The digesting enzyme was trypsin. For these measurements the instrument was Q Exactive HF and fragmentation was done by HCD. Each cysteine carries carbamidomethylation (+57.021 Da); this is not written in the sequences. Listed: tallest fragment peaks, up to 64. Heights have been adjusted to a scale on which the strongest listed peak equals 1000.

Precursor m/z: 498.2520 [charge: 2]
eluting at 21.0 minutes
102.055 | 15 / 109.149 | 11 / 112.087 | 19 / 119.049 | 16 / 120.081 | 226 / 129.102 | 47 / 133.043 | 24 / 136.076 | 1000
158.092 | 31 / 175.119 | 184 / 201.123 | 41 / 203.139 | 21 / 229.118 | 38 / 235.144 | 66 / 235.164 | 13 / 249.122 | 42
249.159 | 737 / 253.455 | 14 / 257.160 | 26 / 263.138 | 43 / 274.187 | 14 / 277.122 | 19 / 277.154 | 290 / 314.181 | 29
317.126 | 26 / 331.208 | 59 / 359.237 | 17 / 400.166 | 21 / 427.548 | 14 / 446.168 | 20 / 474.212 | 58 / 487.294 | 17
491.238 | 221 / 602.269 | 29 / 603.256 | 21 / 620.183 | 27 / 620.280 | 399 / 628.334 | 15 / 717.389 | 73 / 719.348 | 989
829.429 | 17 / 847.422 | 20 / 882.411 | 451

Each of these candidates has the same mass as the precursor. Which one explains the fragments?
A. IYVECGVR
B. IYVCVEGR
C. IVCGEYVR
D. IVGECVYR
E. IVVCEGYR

Option A, IYVECGVR.

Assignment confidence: secure, 99%
Explained peaks: 136.076 immonium Y | 719.348 y6+ | 249.159 a2+ | 882.411 y7+ | 620.280 y5+ | 277.154 b2+ | 491.238 y4+ | 175.119 y1+ | 235.144 internal YV-CO | 331.208 y3+ | 474.212 y4-NH3+ | 263.138 internal YV | 201.123 internal VE-CO | 229.118 internal VE | 158.092 y1-NH3+ | 314.181 y3-NH3+ | 602.269 y5-H2O+ | 317.126 internal CGV | 257.160 y2-NH3+ | 133.043 immonium C(cam) | 603.256 y5-NH3+ | 446.168 internal VECG | 112.087 immonium R-NH3 | 102.055 immonium E | 274.187 y2+